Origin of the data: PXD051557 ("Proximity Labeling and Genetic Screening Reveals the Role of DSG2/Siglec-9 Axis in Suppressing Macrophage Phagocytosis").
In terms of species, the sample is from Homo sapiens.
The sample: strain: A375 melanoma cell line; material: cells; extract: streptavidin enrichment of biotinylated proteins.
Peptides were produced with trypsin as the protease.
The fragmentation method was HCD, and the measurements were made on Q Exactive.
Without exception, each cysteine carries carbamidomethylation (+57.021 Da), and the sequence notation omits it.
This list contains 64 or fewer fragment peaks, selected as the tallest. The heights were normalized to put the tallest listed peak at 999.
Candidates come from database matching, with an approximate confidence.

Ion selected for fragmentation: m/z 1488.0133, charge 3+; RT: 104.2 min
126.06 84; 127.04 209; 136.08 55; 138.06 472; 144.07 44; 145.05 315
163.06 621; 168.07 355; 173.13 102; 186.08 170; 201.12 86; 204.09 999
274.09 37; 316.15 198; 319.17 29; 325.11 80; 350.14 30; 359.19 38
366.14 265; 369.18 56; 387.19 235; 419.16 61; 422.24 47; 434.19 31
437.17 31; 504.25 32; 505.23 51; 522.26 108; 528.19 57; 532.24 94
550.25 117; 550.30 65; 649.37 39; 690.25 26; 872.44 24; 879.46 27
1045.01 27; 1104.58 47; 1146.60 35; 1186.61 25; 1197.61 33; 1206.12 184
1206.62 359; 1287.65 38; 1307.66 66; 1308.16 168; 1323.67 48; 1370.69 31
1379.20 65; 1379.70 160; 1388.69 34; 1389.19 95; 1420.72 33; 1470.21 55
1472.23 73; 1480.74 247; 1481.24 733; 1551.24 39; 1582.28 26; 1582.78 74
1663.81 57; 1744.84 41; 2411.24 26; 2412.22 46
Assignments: 422.24: y3 | 550.30: y4 | 649.37: y5 | 879.46: y7 | 1104.58: y19(2+) | 201.12: b2 | 316.15: b3 | 387.19: b4 | 550.25: b5 | 1186.61: b11 | 369.18: b4-18 | 532.24: b5-18 | 173.13: a2 | 359.19: a4 | 522.26: a5 | 138.06: HexNAc fragment | 144.07: HexNAc fragment | 168.07: HexNAc-2H2O | 186.08: HexNAc-H2O | 204.09: HexNAc | 366.14: HexHexNAc | 528.19: Hex2HexNAc | 1379.20: Y0(2+) | 1480.74: Y1(2+) | 1582.28: Y2(2+) | 350.14: int. DAY | 504.25: int. EVQF | 136.08: imm(Y) | 1379.70: Y0(2+) 13C | 1481.24: Y1(2+) 13C | 1582.78: Y2(2+) 13C
Putative peptide: SLDAYPILNQAQALEN[Glycan:HexNAc6Hex3]HTEVQFQK
Estimated probability: 0.90
Alternatives: nothing close
Calculated mass: 4461.0117 Da | Share of listed intensity explained: 62% | Bond coverage: 9 of 23 | Organism: Homo sapiens | Precursor neutral mass: 4461.018 Da | Order not shown by the fragments: S1-L2, P6-A11, Q12-H17, T18-E19, F22-K24